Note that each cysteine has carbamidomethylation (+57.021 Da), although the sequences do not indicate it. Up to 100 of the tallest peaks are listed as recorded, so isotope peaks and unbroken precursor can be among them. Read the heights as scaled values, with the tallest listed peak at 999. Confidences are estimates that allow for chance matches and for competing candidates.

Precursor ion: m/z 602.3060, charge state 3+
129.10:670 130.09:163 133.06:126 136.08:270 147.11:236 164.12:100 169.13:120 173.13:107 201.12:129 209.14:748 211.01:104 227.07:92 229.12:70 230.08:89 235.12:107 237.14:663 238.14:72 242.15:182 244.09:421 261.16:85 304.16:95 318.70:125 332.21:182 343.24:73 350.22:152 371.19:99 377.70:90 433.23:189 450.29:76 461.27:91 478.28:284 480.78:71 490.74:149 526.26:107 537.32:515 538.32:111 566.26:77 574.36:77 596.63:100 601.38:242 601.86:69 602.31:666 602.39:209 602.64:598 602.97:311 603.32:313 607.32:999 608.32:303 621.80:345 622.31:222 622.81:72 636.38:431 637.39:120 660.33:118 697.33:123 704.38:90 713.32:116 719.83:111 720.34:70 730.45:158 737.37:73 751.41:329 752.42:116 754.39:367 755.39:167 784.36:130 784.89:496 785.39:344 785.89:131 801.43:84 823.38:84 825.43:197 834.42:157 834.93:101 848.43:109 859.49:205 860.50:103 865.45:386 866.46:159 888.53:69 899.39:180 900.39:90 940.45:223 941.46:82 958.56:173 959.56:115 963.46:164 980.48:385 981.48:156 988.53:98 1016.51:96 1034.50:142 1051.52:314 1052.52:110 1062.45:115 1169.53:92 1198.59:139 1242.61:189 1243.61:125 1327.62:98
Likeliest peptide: HVLQQ(deam)FADNDVSRFK, 99%
Formula: C80H121N23O25
Calculated monoisotopic mass: 1803.8904 Da
Precursor error: +3.2 ppm
Explained intensity: 69%
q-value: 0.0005
From protein: Peroxisomal multifunctional enzyme type 2 (Hsd17b4, P51660)
Position in protein: 542-556
Protein's organism: Mus musculus
Neutral mass: 1803.896 Da
Order not shown by the fragments: R13-F14
Marked peaks:
- y1-H2O, 129.10
- y1-NH3, 130.09
- y1, 147.11
- a2, 209.14
- int DN, 230.08
- b2, 237.14
- b2 M+1, 238.14
- int LQ, 242.15
- b5^2, 304.16
- y5^2, 318.70
- b3-H2O, 332.21
- b3, 350.22
- int LQQ(deam), 371.19
- b6^2, 377.70
- y7^2, 433.23
- y3, 450.29
- b4, 478.28
- y8^2, 490.74
- y9^2, 526.26
- y4, 537.32
- y4 M+1, 538.32
- precursor-NH3^3, 596.63
- precursor^3, 602.31
- precursor^3 M+1, 602.64
- precursor^3 M+2, 602.97
- b5, 607.32
- b5 M+1, 608.32
- y5, 636.38
- y5 M+1, 637.39
- y12-NH3^2, 719.83
- y12-NH3^2 M+1, 720.34
- b6-NH3, 737.37
- y6, 751.41
- y6 M+1, 752.42
- b6, 754.39
- b6 M+1, 755.39
- y13^2, 784.89
- y13^2 M+1, 785.39
- y13^2 M+2, 785.89
- b7, 825.43
- y14^2, 834.42
- y7-NH3, 848.43
- y7, 865.45
- y7 M+1, 866.46
- b8, 940.45
- b8 M+1, 941.46
- y8-NH3, 963.46
- y8, 980.48
- y8 M+1, 981.48
- y9-NH3, 1034.50
- y9, 1051.52
- y9 M+1, 1052.52
- b10, 1169.53
- y10, 1198.59
- y11, 1327.62

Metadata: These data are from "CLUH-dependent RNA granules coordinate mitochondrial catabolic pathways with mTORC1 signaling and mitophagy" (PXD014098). organism=Mus musculus. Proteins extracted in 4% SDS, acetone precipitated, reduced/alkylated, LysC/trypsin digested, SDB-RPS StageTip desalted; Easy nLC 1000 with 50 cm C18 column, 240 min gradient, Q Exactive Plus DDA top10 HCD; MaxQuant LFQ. Sample conditions: material: primary hepatocytes; genotype: liver-specific Cluh knockout. Enzymatic digestion was performed using trypsin. Spectra were acquired by HCD fragmentation.